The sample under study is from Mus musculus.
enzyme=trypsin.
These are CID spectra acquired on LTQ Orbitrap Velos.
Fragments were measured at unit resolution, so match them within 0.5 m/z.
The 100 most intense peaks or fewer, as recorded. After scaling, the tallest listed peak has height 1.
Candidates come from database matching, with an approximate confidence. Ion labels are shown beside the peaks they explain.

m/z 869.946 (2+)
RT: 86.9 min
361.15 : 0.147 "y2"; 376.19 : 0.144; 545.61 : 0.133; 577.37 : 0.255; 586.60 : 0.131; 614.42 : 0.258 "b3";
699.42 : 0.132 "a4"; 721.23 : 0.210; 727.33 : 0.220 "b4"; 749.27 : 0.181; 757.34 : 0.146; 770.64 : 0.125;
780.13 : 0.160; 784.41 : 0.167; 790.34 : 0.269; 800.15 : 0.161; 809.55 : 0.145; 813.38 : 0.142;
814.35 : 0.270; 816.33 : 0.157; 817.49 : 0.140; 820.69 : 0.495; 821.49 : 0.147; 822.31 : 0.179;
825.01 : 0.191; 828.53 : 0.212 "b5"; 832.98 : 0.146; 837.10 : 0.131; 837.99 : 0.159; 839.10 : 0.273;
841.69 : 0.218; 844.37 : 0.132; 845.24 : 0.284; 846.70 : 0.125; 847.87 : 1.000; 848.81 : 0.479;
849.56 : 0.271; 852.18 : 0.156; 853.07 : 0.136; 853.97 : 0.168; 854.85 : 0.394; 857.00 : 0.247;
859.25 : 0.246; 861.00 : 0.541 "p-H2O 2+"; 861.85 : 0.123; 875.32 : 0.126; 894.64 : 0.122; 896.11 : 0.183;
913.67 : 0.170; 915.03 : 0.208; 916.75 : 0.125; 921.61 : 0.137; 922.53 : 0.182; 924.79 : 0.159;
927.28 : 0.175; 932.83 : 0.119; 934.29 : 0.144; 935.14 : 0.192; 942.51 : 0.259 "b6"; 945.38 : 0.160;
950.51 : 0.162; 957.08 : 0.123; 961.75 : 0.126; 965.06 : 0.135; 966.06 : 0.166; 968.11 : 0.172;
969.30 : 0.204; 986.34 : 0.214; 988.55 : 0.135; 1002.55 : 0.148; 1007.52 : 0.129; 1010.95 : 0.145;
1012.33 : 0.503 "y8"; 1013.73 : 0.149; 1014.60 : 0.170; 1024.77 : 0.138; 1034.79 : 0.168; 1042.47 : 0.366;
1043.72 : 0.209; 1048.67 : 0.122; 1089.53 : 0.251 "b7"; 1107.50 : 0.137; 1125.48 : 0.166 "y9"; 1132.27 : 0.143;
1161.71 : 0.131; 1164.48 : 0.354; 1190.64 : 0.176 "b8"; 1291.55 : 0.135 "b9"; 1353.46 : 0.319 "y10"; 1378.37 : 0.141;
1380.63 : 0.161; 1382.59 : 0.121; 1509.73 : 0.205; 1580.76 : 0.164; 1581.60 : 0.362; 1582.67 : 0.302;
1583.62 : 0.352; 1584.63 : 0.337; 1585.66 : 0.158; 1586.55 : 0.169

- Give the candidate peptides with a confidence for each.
  [+229.1629]-GVC[+125.0477]ITNFTTSWR
Match confidence: high

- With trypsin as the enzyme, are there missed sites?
  It has none.

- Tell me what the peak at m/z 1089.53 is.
  The ion b7 accounts for m/z 1089.53: the first 7 residues (GVCITNF), charge 1+.

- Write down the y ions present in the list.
  y2, y8, y9 and y10.